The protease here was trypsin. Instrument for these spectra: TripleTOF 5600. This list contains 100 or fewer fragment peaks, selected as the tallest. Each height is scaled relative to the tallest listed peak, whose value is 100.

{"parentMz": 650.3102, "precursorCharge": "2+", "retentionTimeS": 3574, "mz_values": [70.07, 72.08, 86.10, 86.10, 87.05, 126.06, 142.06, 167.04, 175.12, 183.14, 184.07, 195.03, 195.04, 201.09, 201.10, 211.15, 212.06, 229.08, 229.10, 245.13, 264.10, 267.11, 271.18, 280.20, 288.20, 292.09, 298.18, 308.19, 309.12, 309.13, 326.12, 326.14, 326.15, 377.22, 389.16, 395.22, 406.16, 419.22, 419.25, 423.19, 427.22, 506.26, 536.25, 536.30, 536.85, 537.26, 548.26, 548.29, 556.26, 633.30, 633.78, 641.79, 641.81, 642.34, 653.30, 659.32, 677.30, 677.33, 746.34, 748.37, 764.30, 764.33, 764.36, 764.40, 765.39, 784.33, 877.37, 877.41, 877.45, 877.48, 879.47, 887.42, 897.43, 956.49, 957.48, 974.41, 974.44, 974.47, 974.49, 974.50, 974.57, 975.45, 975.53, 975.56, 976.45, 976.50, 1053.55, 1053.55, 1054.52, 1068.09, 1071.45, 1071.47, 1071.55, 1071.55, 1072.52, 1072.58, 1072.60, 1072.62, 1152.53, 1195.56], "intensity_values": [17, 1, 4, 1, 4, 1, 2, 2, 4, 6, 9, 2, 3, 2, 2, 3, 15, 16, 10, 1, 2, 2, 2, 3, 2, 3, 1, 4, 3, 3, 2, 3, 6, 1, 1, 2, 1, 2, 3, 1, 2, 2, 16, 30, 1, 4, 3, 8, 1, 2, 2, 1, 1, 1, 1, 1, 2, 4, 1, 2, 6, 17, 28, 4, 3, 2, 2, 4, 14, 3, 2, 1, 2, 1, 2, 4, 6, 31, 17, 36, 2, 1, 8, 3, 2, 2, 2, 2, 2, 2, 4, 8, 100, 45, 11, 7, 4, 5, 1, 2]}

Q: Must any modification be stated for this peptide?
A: The answer is no.

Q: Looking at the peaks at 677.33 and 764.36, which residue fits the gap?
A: The spacing of 87.03 matches serine (S), whose residue mass is 87.03.

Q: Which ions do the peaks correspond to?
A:
175.12 y1 +R
288.20 y2 +L
419.25 y3 +M
548.29 y4 +E
677.33 y5 +E
764.36 y6 +S
877.45 y7 +I
974.49 y8 +P
1071.55 y9 +P
229.10 b2 +NN
326.15 b3 +P
423.19 b4 +P
536.30 b5 +I
271.18 y2-17
659.32 y5-18
746.34 y6-18
956.49 y8-18
957.48 y8-17
1053.55 y9-18
1054.52 y9-17
212.06 b2-17
309.12 b3-17
406.16 b4-17
87.05 a1
201.10 a2
641.81 precursor-17^2
298.18 int(PIS)
308.19 int(PPI)
427.22 int(PISE)
556.26 int(PISEE)
70.07 imm(P)
86.10 imm(L/I)

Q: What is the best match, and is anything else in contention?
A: NNPPISEEMLR
Confidence: 99%
Lower-ranked matches: nothing close

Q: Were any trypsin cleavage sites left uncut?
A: None.

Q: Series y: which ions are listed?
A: y1, y2, y3, y4, y5, y6, y7, y8 and y9.

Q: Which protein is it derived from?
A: Uncharacterized protein (Lreu_0679, A5VJC0, Limosilactobacillus reuteri), residues 28 to 38.

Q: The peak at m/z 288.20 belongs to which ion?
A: m/z 288.20 is labelled y2, which refers to the last 2 residues (LR), charge 1+.